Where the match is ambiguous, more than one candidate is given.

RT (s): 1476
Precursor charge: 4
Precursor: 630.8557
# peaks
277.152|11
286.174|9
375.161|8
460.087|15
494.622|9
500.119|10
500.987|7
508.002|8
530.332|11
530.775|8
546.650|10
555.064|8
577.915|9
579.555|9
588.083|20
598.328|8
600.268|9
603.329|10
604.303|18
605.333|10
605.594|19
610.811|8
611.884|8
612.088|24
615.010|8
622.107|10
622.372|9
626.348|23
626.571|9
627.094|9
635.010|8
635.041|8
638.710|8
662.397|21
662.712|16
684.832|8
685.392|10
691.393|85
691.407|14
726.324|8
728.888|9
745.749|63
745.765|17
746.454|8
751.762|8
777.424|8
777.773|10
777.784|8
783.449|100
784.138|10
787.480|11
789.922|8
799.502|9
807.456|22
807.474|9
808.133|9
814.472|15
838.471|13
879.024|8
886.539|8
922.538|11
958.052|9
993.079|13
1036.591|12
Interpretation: TALYSAASKEKKLDQVEKELLR, probability 90%
PTMs: none | Calculated monoisotopic mass: 2519.3959 Da | Mass error: -0.9 ppm | Bond coverage: 10 of 21 | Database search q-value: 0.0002 | Protein match: ATP synthase peripheral stalk subunit OSCP, mitochondrial (Atp5po, Q9DB20) | Location: 43-64 | Stretches of unproven order: A7-K9, E10-Q15, E17-K18, E19-R22
Explained peaks:
| m/z | ion |
|---|---|
| 783.449 | y(20)+++ |
| 691.393 | y(18)+++ |
| 745.749 | y(19)+++ |
| 626.348 | precursor-H2O++++ |
| 662.397 | y(17)+++ |
| 605.594 | y(21)++++ |
| 814.472 | y(13)++ |
| 993.079 | y(17)++ |
| 1036.591 | y(18)++ |
| 787.480 | y(6) |
| 530.332 | y(4) |
| 286.174 | b(3) |
| 638.710 | y(16)+++ |
| 886.539 | y(7) |

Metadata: Sample: Mus musculus. Recorded for this sample: material: kidney; extract: endogenous peptide extract. The peptides were analyzed without enzymatic digestion. Acquisition instrument: timsTOF HT.